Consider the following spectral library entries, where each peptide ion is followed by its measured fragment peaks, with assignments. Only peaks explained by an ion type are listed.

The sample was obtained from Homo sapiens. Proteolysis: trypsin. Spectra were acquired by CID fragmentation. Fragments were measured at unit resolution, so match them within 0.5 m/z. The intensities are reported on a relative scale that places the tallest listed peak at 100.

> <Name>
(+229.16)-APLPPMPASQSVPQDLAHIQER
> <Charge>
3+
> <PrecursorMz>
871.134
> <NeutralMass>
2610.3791
432.27; 11 [y3] / 511.33; 60 [b3] / 512.33; 14 [b3 13C] / 545.19; 12 [y4] / 603.95; 81 [y10²⁺] /
644.97; 23 [b11-H2O²⁺ or y11-NH3²⁺] / 653.67; 22 [y11²⁺ or b11²⁺] / 682.31; 18 [y5] / 753.26; 15 [y6] / 836.50; 98 [b6] /
837.52; 36 [b6 13C] / 839.93; 68 [y15²⁺] / 1033.97; 11 [b18²⁺] / 1051.49; 29 [y19²⁺] / 1206.62; 100 [y10] /
1219.70; 21 [b10] / 1405.83; 24 [b12]
//
Confidence: 99%

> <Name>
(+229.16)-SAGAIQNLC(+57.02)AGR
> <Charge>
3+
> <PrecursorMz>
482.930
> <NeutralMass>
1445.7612
175.14; 5 [y1] / 232.30; 12 [y4²⁺ or y2] / 315.39; 61 [b5²⁺] / 345.68; 22 [y6²⁺] / 379.45; 31 [b6²⁺] /
409.93; 37 [y7²⁺] / 436.43; 61 [b7²⁺] / 463.23; 89 [y4] / 464.27; 15 [y4 13C] / 466.46; 7 [y8²⁺] /
493.01; 100 [b8²⁺] / 516.29; 73 [b4] / 517.28; 13 [b4 13C] / 573.05; 11 [b9²⁺] / 576.26; 20 [y5] /
577.32; 6 [y5 13C] / 608.49; 8 [b10²⁺] / 629.35; 48 [b5] / 630.47; 11 [b5 13C] / 637.01; 5 [b11²⁺] /
690.35; 45 [y6] / 691.38; 11 [y6 13C] / 757.39; 11 [b6] / 758.44; 3 [b6 13C] / 818.32; 11 [y7] /
819.33; 4 [y7 13C] / 871.36; 8 [b7] / 872.43; 5 [b7 13C]
//
Confidence: 99%

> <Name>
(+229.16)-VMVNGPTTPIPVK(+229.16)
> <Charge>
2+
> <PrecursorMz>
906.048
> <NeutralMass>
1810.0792
301.28; 7 [a1] / 329.35; 16 [b1] / 376.27; 34 [y1] / 460.26; 19 [b2] / 531.22; 7 [a3] /
559.31; 24 [b3] / 572.32; 100 [y3] / 573.38; 13 [y3 13C] / 673.30; 31 [b4] / 674.17; 8 [b4 13C] /
713.35; 19 [b5-NH3] / 714.39; 6 [b5-NH3 13C] / 730.36; 23 [b5] / 782.49; 48 [y5] / 783.52; 9 [y5 13C] /
883.63; 18 [y6] / 896.93; 15 [precursor-H2O²⁺] / 1011.73; 18 [b8-H2O] / 1029.65; 32 [b8] / 1081.58; 16 [y8] /
1082.38; 8 [y8 13C] / 1138.75; 21 [y9] / 1222.62; 8 [b10-NH3] / 1239.76; 55 [b10] / 1240.69; 16 [b10 13C] /
1252.81; 24 [y10] / 1253.76; 9 [y10 13C] / 1351.90; 9 [y11] / 1435.96; 18 [b12] / 1437.02; 6 [b12 13C] /
1482.97; 11 [y12]
//
Confidence: 99%

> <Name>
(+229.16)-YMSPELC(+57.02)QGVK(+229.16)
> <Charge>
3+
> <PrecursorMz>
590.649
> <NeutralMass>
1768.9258
330.72; 4 [y4²⁺] / 376.25; 100 [y1] / 377.29; 11 [y1 13C] / 410.82; 12 [y5²⁺] / 419.30; 4 [b5²⁺] /
467.11; 9 [y6²⁺ or b6-H2O²⁺] / 475.79; 64 [b6²⁺] / 532.38; 30 [y3] / 533.54; 5 [y3 13C] / 555.86; 25 [b7²⁺] /
619.95; 11 [b8²⁺] / 639.21; 11 [b9-H2O²⁺] / 648.53; 55 [b9²⁺] / 660.31; 13 [y4] / 661.50; 4 [y4 13C] /
697.97; 67 [b10²⁺] / 820.44; 3 [y5] / 837.21; 11 [b5] / 950.32; 12 [b6] / 951.29; 9 [b6 13C]
//
Confidence: 99%